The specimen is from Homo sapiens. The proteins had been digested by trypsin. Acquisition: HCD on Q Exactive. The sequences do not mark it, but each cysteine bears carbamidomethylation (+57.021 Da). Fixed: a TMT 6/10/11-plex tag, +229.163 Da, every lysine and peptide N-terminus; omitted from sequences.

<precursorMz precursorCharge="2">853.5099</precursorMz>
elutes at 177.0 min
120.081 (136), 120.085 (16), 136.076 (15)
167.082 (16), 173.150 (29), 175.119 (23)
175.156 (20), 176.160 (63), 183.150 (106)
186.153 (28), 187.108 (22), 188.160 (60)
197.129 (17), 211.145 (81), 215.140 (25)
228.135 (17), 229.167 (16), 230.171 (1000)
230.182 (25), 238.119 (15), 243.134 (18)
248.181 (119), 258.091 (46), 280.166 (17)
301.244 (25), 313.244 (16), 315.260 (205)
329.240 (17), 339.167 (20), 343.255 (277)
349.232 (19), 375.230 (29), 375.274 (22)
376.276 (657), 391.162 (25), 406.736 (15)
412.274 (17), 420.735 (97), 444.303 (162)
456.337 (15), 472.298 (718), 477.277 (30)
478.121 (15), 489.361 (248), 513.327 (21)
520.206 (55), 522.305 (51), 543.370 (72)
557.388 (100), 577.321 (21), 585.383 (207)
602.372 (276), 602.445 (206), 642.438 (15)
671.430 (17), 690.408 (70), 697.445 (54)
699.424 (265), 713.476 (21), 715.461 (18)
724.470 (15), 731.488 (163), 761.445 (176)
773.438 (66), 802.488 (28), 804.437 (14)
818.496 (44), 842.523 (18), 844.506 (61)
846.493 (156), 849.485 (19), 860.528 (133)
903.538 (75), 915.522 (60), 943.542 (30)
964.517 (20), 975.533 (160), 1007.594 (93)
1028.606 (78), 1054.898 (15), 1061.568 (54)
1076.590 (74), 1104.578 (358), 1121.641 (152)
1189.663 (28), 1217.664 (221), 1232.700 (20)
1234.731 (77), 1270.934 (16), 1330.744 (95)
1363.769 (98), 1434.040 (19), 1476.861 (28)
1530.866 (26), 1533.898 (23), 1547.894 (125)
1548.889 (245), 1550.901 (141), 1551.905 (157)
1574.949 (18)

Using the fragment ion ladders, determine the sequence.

Precursor neutral mass is 1705.005 Da (m/z 853.5099, charge state 2+).

y series, read from the C-terminus, beginning at water plus a proton (19.018):
y1 376.276: +357.258 = K(+229.16)
y2 489.361: +113.085 = L/I
y3 602.445: +113.084 = L/I
y4 731.488: +129.043 = E
y5 860.528: +129.040 = E
y6 1007.594: +147.066 = F
y7 1121.641: +114.047 = N
y8 1234.731: +113.090 = L/I
y9 1363.769: +129.038 = E
MH+ minus the last y ion: 342.24 = L/I with the terminal +229.16

We read the b series from the N-terminus, starting from a proton (1.007):
b1 343.255: +342.248 = L/I with the terminal +229.16
b2 472.298: +129.043 = E
b3 585.383: +113.085 = L/I
b4 699.424: +114.041 = N
b5 846.493: +147.069 = F
b6 975.533: +129.040 = E
b7 1104.578: +129.045 = E
b8 1217.664: +113.086 = L/I
b9 1330.744: +113.080 = L/I
Gap between the last b ion and the whole peptide (MH+, less water): 357.26 = K(+229.16)

The peptide matched here is LEINFEELLK; its mass is calculated as 1705.007 Da. These steps cannot tell L from I.

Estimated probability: 0.99
Assignments: immonium F = 120.081, internal EI-28 = 215.140, internal IN = 228.135, tag ion = 230.171, internal EI = 243.134, a1 = 315.260, b1 = 343.255, y1 = 376.276, internal NFE = 391.162, a2 = 444.303, b2 = 472.298, y2 = 489.361, internal NFEE = 520.206, a3 = 557.388, b3 = 585.383, y3 = 602.445, a4 = 671.430, b4 = 699.424, y4-18 = 713.476, y4 = 731.488, a5 = 818.496, y5-18 = 842.523, precursor-18^2 = 844.506, b5 = 846.493, y5 = 860.528, b6 = 975.533, y6 = 1007.594, a7 = 1076.590, b7 = 1104.578, y7 = 1121.641, a8 = 1189.663, b8 = 1217.664, y8 = 1234.731, b9 = 1330.744, y9 = 1363.769